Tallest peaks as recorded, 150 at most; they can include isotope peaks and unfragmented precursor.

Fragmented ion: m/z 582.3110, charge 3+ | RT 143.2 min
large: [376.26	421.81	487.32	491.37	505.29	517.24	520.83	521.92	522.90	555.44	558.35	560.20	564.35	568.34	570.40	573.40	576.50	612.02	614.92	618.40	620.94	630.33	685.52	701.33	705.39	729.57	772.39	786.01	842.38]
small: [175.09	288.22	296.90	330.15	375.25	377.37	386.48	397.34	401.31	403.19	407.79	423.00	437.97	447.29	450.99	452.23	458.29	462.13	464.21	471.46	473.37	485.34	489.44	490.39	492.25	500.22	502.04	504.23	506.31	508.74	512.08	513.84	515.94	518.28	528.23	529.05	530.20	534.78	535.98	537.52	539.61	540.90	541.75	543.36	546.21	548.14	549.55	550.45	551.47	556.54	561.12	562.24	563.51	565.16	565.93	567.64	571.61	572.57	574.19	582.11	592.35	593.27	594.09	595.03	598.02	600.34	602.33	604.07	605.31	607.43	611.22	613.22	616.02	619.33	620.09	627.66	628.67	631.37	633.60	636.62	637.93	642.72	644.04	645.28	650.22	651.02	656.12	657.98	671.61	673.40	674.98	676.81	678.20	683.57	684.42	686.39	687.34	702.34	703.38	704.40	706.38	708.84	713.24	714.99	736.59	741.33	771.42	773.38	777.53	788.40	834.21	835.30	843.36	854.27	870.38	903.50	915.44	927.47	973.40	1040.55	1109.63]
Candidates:
- [TMT6plex]-SPELDAMAALNDIR (confidence 99%)
PTMs: a TMT 6/10/11-plex tag on the N-terminus
Calculated mass: 1743.9028 Da
Error: +4.8 ppm
Share of listed intensity explained: 38%
Bond coverage: 9 of 13
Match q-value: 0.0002
Protein's organism: Homo sapiens
Precursor neutral mass: 1743.911 Da
Order not shown by the fragments: S1-D5
Annotation: 175.09: y1+ | 288.22: y2+ | 403.19: y3+ | 421.81: b6++ | 487.32: b7++ | 517.24: y4+ | 518.28: y4+ M+1 | 522.90: b8++ | 558.35: b9++ | 576.50: p-H2O+++ | 614.92: b10++ | 630.33: y5+ | 631.37: y5+ M+1 | 701.33: y6+ | 702.34: y6+ M+1 | 729.57: b12++ | 771.42: b5+ | 772.39: y7+ | 773.38: y7+ M+1 | 786.01: b13++ | 842.38: b6+ | 843.36: b6+ M+1 | 903.50: y8+ | 973.40: b7+

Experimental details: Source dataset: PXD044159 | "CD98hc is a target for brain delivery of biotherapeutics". The biological material was derived from Homo sapiens. Enzymatic digestion was performed using trypsin. Fragmentation was carried out by CID, with Orbitrap Fusion as the instrument. Fragment masses are of low resolution, good to about 0.5 m/z.